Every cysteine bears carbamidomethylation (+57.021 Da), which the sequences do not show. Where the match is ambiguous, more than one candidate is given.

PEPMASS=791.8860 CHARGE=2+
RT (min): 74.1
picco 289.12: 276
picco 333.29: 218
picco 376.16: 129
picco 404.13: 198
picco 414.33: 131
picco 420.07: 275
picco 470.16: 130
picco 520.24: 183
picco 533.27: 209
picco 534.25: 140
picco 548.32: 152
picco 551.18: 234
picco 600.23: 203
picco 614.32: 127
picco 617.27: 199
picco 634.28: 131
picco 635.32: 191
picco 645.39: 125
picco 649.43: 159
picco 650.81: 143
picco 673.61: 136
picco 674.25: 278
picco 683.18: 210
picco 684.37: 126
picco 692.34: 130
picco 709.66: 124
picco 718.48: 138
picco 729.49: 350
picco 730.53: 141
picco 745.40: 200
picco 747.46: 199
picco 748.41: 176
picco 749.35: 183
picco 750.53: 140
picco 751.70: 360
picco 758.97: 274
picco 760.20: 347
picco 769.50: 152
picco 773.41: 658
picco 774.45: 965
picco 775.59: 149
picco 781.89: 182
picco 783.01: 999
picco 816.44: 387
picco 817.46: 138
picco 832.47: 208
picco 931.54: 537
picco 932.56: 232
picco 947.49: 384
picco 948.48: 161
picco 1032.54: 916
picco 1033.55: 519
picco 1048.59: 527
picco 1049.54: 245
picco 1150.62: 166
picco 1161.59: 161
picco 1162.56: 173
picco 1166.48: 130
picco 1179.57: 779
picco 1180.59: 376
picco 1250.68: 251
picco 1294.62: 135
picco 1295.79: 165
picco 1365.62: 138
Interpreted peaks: y3 289.12, y4 420.07, y7 729.49, y8 816.44, y9 931.54, y10 1032.54, y11 1179.57, y12 1250.68, y14 2+ 718.48, b3 333.29, b4 404.13, b5 551.18, b12 1294.62, b13 1365.62, y6-H2O 614.32, y11-H2O 1161.59, y11-NH3 1162.56, b6-H2O 634.28, b6-NH3 635.32, b7-H2O 749.35, a4 376.16, y5 or b5-H2O 533.27, precursor-H2O 2+ 783.01, y7 M+1 730.53, y8 M+1 817.46, y9 M+1 932.56, y10 M+1 1033.55, y11 M+1 1180.59
Sequence: FANAM(+15.99)TDSPVLMAAK
Confidence in the match: 0.99
Could also be: none close
Formula: C68H111N17O22S2
Precursor mass error: +2.7 ppm
Bond coverage: 10 of 14
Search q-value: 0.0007
Precursor neutral mass: 1581.757 Da
Order not shown by the fragments: A2-N3, P9-L11, A14-K15

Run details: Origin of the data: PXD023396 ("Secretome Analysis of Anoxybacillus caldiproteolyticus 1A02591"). The biological material was derived from Thermaerobacillus caldiproteolyticus. Culture supernatant after 12 h at 55°C in casein medium; proteins precipitated with TCA/acetone, denatured in guanidine-HCl, reduced, alkylated, trypsin digested, ZipTip C18 desalted; LC-MS/MS on LTQ Orbitrap Elite. Sample conditions: strain: 1A02591; material: culture supernatant (secretome); medium: casein medium (0.3% casein, 0.2% yeast extract, artificial seawater, pH 7.5); time: 12 h growth at 55°C; extract: TCA/acetone precipitated proteins, trypsin digest; genome: JAEILW000000000. Proteolysis was carried out with trypsin. Tandem mass spectra were obtained on LTQ Orbitrap Elite by means of CID fragmentation. MS2 resolution: low (0.5 m/z tolerance).